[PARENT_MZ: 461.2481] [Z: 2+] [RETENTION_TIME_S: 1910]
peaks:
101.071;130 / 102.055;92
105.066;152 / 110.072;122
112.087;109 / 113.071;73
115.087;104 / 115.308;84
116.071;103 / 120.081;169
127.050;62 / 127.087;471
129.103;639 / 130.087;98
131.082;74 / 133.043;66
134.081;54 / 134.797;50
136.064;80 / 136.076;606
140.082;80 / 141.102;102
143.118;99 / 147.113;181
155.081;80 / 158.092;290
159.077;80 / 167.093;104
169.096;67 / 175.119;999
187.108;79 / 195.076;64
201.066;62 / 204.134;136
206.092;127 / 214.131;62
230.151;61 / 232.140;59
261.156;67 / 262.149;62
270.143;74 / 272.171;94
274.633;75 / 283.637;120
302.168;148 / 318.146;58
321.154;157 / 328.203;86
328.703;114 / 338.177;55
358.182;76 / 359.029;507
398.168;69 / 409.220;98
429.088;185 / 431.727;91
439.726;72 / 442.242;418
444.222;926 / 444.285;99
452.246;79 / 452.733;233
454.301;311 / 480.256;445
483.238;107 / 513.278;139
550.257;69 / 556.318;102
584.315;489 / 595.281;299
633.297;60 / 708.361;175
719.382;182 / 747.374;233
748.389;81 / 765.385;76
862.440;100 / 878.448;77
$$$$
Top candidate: (cam)-RLDAAYR, probability 0.80 / another sequence or form, probability 0.20
Precursor neutral mass: 920.482 Da
Ion assignments: y1 (175.119); Imm-Y (136.076); b5 (584.315); y4 (480.256); b3 (442.242); y5 (595.281); y1-NH3 (158.092); b6 (747.374); precursor-NH3²⁺ (452.733); a6 (719.382); y6 (708.361); y2-NH3 (321.154); b4 (513.278); Imm-R-NH3 (112.087); a5 (556.318); y3 (409.220); precursor-H2O²⁺ (452.246); b1 (214.131); y2 (338.177)

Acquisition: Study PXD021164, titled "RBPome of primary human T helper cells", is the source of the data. Biological source: Homo sapiens. Experimental condition: material: CD4+ T helper cells (TH0 culture); treatment: UV crosslinking; extract: oligo-dT RNA interactome capture eluate, RNase treated. Proteins were digested with trypsin. The instrument was Q Exactive HF, and the fragmentation method was HCD.